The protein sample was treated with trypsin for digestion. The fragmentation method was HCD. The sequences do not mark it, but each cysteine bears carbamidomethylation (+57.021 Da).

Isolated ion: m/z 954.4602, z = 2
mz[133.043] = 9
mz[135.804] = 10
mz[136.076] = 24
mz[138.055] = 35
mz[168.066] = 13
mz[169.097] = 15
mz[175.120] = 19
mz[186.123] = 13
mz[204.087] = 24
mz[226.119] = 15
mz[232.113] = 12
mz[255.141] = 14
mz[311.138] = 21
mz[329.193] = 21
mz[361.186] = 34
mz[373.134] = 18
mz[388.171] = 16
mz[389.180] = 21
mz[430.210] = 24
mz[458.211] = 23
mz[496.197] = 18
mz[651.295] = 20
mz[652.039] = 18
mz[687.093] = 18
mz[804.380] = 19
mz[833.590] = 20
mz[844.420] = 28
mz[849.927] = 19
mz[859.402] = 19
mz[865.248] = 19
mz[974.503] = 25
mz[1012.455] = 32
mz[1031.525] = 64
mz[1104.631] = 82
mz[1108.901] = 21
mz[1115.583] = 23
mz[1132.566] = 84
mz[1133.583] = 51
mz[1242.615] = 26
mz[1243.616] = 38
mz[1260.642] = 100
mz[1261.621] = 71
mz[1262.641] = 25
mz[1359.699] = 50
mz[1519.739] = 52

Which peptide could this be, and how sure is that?
YGPACVQTGGFEQIAGPR [almost certain, 99%]

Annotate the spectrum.
imm. C(cam)	133.04
imm. Y	136.08
int. PA	169.10
y1	175.12
int. GPA	226.12
y2-NH3	255.14
y3	329.19
a4	361.19
b4	389.18
y16++	844.42
y9	974.50
y10	1031.53
y11	1132.57
y12-H2O	1242.62
y12-NH3	1243.62
y12	1260.64
y13	1359.70
y14	1519.74

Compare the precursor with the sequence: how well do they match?
Theoretical m/z = 954.4571, thus error = +3.3 ppm.

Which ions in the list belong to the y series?
y1, y3, y9, y10, y11, y12, y13, y14 and y16.

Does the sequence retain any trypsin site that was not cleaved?
None present.

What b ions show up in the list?
b4.